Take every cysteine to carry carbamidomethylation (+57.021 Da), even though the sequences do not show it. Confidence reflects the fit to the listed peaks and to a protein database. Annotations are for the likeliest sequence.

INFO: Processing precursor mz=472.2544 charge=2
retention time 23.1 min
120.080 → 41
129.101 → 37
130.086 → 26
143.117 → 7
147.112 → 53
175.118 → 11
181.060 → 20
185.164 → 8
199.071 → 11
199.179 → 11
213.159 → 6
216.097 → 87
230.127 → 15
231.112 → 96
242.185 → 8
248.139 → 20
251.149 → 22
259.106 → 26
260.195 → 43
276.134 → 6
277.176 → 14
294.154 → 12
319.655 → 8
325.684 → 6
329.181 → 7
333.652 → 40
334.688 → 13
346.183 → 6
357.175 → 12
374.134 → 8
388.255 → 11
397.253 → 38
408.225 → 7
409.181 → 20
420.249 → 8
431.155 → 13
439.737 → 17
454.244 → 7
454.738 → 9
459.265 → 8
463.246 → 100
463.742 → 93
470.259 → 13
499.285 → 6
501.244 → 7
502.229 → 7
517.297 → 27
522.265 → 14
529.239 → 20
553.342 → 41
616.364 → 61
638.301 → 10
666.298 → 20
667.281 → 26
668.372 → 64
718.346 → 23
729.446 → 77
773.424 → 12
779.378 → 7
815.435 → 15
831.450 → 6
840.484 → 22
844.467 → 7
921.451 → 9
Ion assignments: 120.080: immonium F, 129.101: y1-H2O, 130.086: y1-NH3, 147.112: y1, 242.185: y2-H2O, 248.139: a2, 251.149: internal HL, 259.106: b2-NH3, 260.195: y2, 276.134: b2, 277.176: y5^2, 294.154: internal GVH, 325.684: y6-H2O^2, 333.652: b6-H2O^2, 334.688: y6^2, 374.134: b3-NH3, 397.253: y3, 408.225: y7^2, 409.181: internal DGVH, 431.155: b4-NH3, 463.246: parent-H2O^2, 463.742: parent-NH3^2, 529.239: b5-H2O, 553.342: y5, 666.298: b6-H2O, 667.281: b6-NH3, 668.372: y6, 779.378: b7-H2O, 815.435: y7
Assignment: QFDGVHLK - 99%
PTMs: none | Formula: C43H66N12O12 | Theoretical neutral mass: 942.4923 Da | Intensity explained: 56% | Source protein: Methionine--tRNA ligase, cytoplasmic (mars-1, Q20970) | Residues whose order the peaks leave open: G4-V5

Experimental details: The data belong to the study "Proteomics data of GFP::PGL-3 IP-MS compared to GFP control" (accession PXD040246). Organism: Caenorhabditis elegans. Conditions of this sample: material: embryos; treatment: heat stress (26 °C); extract: GFP-Trap immunoprecipitation. The sample was digested using trypsin. Spectra were acquired by HCD fragmentation; the instrument was Orbitrap Exploris 480.